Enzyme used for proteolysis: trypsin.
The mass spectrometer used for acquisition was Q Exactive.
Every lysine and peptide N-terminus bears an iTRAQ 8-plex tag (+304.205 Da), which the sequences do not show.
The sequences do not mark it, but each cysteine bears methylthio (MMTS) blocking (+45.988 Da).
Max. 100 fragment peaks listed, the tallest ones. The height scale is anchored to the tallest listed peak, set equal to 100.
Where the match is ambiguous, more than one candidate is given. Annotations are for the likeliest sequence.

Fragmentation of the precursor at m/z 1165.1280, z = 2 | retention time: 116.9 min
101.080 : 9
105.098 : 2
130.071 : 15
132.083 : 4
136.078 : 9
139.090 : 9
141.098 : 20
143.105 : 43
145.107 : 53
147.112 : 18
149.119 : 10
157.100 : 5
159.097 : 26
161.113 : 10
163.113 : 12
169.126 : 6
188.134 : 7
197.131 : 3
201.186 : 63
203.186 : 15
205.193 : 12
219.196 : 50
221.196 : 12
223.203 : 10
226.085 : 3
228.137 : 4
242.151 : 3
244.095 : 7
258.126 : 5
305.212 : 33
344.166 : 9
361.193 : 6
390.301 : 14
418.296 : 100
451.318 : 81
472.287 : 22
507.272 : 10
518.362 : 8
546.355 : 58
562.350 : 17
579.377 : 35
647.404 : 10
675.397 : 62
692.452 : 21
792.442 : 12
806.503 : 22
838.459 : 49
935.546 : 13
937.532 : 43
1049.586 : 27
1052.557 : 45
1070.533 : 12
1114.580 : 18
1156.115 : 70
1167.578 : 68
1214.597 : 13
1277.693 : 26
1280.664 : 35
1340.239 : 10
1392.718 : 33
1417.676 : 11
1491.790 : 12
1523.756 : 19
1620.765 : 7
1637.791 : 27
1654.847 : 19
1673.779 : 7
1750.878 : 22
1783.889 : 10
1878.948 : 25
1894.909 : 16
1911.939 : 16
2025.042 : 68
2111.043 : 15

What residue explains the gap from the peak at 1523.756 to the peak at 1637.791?
The gap equals 114.035 and corresponds to asparagine (N), which has a residue mass of 114.043.

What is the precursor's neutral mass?
2328.241 Da, from (m/z − 1.00728) × 2.

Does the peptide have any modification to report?
No reportable modification.

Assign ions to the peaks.
418.296 b1; 451.318 y1; 1156.115 p-H2O^2; 1167.578 b7; 675.397 b3; 546.355 b2; 838.459 b4; 1052.557 b6; 937.532 b5; 579.377 y2; 1280.664 b8; 305.212 cleaved tag; 1392.718 y9; 1637.791 b11; 1049.586 y6; 1277.693 y8; 1878.948 b13; 806.503 y4; 1750.878 b12; 692.452 y3; 1654.847 y11; 1523.756 b10; 562.350 y2-NH3; 1894.909 y13-NH3; 1911.939 y13; 390.301 a1; 935.546 y5; 1491.790 y10; 647.404 a3; 1783.889 y12; 136.078 Y immonium; 518.362 a2; 1620.765 b11-NH3; 242.151 internal IQ

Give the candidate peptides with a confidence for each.
LQEYVDDINENIQK
Confidence: very strong
Other candidates: none found